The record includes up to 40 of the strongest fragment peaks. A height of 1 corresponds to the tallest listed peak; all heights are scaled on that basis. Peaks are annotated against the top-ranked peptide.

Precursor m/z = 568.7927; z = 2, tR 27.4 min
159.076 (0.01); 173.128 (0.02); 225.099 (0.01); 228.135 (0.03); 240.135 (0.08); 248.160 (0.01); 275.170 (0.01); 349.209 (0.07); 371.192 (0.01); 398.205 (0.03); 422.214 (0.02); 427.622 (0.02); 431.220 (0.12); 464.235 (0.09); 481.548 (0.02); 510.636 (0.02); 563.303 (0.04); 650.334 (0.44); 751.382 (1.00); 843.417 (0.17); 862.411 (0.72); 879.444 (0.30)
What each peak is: 248.160 [y2 +TK] | 349.209 [y3 +T] | 464.235 [y4 +D] | 563.303 [y5 +V] | 650.334 [y6 +S] | 751.382 [y7 +T] | 879.444 [y8 +Q] | 159.076 [b2 +GT] | 862.411 [y8-NH3] | 431.220 [y8-H2O^2] | 240.135 [b3-H2O] | 228.135 [int. VQ]
Peptide call: GTVQTSVDTTK
Match confidence: very high, 99%
Other possibilities: none
Modified residues: none
Formula: C46H81N13O20
Precursor error: -1.1 ppm
Matched intensity: 90%
Cleavages seen: 8 of 10
Source protein: Perilipin-4 (PLIN4, Q96Q06)
Protein's organism: Homo sapiens
Stretches of unproven order: G1-T2, T10-K11

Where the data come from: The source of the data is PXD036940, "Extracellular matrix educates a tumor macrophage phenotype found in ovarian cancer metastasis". Sample source (organism): Homo sapiens. Conditions of this sample: clinical group: ovarian cancer metastasis; extract: ECM enrichment, urea solubilization, trypsin digest. Protease used: trypsin. For these measurements the instrument was Q Exactive.